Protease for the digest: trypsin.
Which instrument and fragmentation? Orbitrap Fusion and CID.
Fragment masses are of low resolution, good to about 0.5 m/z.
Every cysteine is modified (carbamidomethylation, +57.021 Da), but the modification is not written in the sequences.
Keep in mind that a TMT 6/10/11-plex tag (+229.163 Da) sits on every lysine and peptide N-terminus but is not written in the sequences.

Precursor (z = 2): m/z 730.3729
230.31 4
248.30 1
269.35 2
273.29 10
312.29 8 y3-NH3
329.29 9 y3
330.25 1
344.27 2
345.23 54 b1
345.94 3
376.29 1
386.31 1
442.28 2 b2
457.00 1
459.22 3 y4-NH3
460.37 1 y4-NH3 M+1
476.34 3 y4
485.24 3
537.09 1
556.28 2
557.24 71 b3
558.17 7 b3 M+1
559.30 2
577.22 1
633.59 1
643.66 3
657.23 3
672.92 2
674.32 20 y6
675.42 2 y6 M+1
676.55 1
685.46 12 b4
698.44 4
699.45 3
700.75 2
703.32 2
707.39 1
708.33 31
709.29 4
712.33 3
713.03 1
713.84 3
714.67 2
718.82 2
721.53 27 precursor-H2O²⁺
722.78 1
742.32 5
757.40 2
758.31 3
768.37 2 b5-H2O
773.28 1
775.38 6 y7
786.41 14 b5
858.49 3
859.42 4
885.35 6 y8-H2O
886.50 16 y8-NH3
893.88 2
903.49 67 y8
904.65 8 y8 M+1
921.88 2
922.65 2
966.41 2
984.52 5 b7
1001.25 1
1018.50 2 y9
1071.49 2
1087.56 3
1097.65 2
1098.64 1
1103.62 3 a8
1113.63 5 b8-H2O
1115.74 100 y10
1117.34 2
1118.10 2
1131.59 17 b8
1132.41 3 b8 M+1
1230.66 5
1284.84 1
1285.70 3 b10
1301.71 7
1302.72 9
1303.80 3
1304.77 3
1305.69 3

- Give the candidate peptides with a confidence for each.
  DPDQTPTFPGR
Estimated confidence: 99%
Next best: none

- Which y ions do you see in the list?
  y3, y4, y6, y7, y8, y9 and y10.

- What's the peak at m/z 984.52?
  The m/z 984.52 peak is b7, meaning the first 7 residues (DPDQTPT), charge 1+.